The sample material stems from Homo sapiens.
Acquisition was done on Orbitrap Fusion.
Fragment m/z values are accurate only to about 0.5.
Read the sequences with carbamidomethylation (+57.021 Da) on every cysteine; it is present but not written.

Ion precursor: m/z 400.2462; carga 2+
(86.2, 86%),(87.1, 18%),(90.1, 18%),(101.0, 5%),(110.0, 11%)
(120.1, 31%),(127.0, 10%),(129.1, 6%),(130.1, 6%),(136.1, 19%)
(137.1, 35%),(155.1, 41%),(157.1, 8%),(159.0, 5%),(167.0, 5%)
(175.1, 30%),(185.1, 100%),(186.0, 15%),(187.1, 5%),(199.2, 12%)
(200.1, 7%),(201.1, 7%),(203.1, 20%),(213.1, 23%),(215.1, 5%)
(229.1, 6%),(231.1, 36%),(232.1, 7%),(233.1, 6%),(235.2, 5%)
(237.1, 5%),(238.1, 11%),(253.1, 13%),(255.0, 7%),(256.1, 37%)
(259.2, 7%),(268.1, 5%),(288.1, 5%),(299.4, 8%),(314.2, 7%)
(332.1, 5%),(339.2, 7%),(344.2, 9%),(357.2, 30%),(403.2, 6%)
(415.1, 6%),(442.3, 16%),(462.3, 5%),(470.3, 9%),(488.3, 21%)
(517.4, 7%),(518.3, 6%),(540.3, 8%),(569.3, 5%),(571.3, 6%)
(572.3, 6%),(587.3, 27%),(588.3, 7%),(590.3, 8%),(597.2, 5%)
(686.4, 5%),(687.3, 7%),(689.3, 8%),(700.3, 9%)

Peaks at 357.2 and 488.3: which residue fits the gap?
Observed difference: 131.1. Matching residue: methionine (M). Residue mass: 131.0.

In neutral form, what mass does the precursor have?
The value is 798.478 Da, the product of (m/z − 1.00728) and 2.

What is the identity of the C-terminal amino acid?
Lysine (K).

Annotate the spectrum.
y1 +K[Label:13C(6)15N(2)] = 155.1, y2 +T = 256.1, y3 +T = 357.2, y4 +M = 488.3, y5 +V = 587.3, y6 +I = 700.3, b2 +VI = 213.1, y1-18 = 137.1, y2-18 = 238.1, y3-18 = 339.2, y4-18 = 470.3, y5-18 = 569.3, a2 = 185.1, immonium L/I = 86.2, y5 M+1 = 588.3

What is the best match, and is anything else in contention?
VIVMTTK[Label:13C(6)15N(2)]
Posterior probability: 99%